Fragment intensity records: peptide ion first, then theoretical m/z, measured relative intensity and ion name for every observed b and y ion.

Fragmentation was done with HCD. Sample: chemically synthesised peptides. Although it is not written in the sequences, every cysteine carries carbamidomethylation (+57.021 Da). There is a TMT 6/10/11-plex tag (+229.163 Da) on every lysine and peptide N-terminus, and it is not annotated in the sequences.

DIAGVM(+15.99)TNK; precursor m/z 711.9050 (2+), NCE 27
345.197 100 b1
376.276 42 y1
458.281 99 b2
490.319 28 y2
529.318 90 b3
586.340 32 b4
591.366 35 y3
685.408 67 b5
738.402 52 y4
832.444 10 b6
837.470 12 y5
894.492 47 y6
933.491 11 b7
965.529 46 y7
1078.613 23 y8

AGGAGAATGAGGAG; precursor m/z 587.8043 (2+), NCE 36
147.076 18 y2
204.098 8 y3
261.119 8 y4
301.207 5 b1
358.229 3 b2
415.250 5 b3
486.287 16 b4
543.309 40 b5
614.346 100 b6
685.383 74 b7
786.431 25 b8
843.452 25 b9
914.489 15 b10
971.511 10 b11
1028.532 5 b12

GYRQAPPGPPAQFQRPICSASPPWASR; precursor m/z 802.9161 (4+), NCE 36
175.119 80 y1
303.682 40 b3++
367.711 40 b4++
403.230 40 b5++
451.756 60 b6++
500.282 20 b7++
528.793 80 b8++
577.319 40 b9++
627.674 40 b15+++
661.364 20 b11++
713.373 40 y6
718.362 40 y19+++
725.394 60 b12++
798.928 60 b13++
800.405 20 y7
802.071 60 y22+++
805.452 20 b5
832.764 60 b21+++
871.442 20 y8
958.474 20 y9
959.492 20 b24+++
1028.513 100 y18++
1056.579 40 b8
1077.039 40 y19++
1105.550 40 y20++
1118.505 20 y10
1126.091 20 b18++
1154.076 80 y21++
1202.603 60 y22++
1248.642 20 b21++
1328.642 60 y12

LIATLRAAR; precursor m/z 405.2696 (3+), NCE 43
175.119 61 y1
237.151 1 y4++
246.156 10 y2
293.693 4 y5++
317.193 38 y3
343.254 100 b1
344.217 3 y6++
379.735 7 y7++
436.277 17 y8++
449.308 9 b6++
456.338 72 b2
473.294 2 y4
484.826 2 b7++
527.375 45 b3
586.378 1 y5
628.423 13 b4
687.426 2 y6
758.463 5 y7
871.547 2 y8

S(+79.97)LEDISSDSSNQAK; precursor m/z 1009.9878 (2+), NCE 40
376.276 100 y1
397.169 25 b1
447.313 56 y2
575.371 23 y3
639.295 8 b3
689.414 17 y4
754.322 16 b4
776.446 10 y5
863.478 38 y6
867.406 3 b5
978.505 7 y7
1065.537 10 y8
1152.569 17 y9
1265.653 9 y10
1380.680 4 y11
1509.723 2 y12

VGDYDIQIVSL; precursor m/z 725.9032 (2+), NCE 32
132.102 3 y1
219.134 18 y2
318.202 4 y3
329.239 2 b1
501.287 9 b3
664.350 6 b4
779.377 100 b5
892.461 40 b6
1020.520 84 b7
1133.604 21 b8
1232.672 4 b9

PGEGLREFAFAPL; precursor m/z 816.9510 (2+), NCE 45
132.102 2 y1
229.155 100 y2
300.192 3 y3
384.244 11 b2
420.250 12 b6++
484.772 8 b7++
513.287 27 b3
558.306 11 b8++
570.308 29 b4
593.825 10 b9++
667.359 6 b10++
683.393 19 b5
839.494 3 b6
950.509 4 y8
1115.605 2 b8
1120.615 6 y10
1186.642 3 b9
1306.679 6 y12
1333.710 2 b10
1404.747 2 b11

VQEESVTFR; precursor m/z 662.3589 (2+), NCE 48
175.119 100 y1
322.187 17 y2
329.239 55 b1
423.235 9 y3
457.297 33 b2
522.303 3 y4
586.340 28 b3
609.336 11 y5
715.382 23 b4
738.378 5 y6
802.414 18 b5
867.421 1 y7
901.483 1 b6

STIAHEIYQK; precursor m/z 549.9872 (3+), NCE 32
370.219 42 b5++
376.276 22 y1
418.250 2 b2
434.740 100 b6++
491.282 31 b7++
504.334 27 y2
523.795 4 y6++
531.334 9 b3
559.314 2 y7++
572.814 7 b8++
602.371 40 b4
636.843 3 b9++
667.398 46 y3
739.430 4 b5
780.482 22 y4
868.473 2 b6
909.524 10 y5

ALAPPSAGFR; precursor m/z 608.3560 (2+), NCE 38
175.119 28 y1
301.207 58 b1
317.669 1 y6++
322.187 2 y2
366.195 3 y7++
379.209 3 y3
414.291 62 b2
450.246 4 y4
485.328 100 b3
537.278 2 y5
582.381 5 b4
634.331 9 y6
731.383 63 y7
766.466 6 b6
802.421 28 y8
837.503 4 b7
894.525 10 b8
915.505 25 y9

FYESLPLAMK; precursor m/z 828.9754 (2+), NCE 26
376.276 23 y1
377.239 16 b1
507.316 11 y2
540.302 15 b2
669.345 33 b3
756.377 17 b4
788.490 100 y5
869.461 81 b5
901.574 13 y6
988.606 40 y7
1079.597 13 b7
1117.649 24 y8
1150.635 12 b8
1280.712 28 y9
1281.675 35 b9